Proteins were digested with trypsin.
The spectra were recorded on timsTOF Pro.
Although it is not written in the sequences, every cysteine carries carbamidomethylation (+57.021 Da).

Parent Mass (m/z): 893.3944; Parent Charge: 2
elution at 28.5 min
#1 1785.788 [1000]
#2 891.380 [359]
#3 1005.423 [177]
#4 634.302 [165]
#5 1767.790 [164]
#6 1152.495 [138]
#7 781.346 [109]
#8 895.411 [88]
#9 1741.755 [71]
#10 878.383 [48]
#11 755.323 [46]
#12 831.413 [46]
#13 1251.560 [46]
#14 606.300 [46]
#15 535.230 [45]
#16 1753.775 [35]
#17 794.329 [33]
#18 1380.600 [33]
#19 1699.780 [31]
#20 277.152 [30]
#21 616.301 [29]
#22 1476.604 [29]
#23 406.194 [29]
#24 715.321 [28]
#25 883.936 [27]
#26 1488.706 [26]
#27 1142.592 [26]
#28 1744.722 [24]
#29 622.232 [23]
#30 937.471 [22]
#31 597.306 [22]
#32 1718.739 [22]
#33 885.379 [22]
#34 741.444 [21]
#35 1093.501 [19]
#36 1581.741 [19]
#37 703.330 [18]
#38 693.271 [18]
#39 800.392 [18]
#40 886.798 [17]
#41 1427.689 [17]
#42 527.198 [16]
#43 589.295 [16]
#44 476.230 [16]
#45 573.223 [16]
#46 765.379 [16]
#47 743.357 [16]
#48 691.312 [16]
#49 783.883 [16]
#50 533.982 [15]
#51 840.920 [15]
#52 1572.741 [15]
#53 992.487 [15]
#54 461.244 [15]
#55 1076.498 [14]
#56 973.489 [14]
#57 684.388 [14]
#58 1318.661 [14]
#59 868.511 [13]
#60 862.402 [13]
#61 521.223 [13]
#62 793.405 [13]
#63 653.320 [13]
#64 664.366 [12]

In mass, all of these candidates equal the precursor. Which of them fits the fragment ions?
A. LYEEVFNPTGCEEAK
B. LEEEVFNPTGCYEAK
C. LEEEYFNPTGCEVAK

LYEEVFNPTGCEEAK, candidate A. Matched b and y fragment ions: 14 for A, 0 for B and 1 for C.

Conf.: very high, 99%
Peak assignments: 1785.788 is precursor | 891.380 is y(8) | 1005.423 is y(9) | 634.302 is b(5) | 1152.495 is y(10) | 895.411 is b(7) | 878.383 is b(7)-NH3 | 755.323 is y(13)^2 | 1251.560 is y(11) | 535.230 is b(4) | 794.329 is y(7) | 1380.600 is y(12) | 277.152 is b(2) | 406.194 is b(3) | 1093.501 is b(9) | 476.230 is y(4) | 521.223 is int YEEV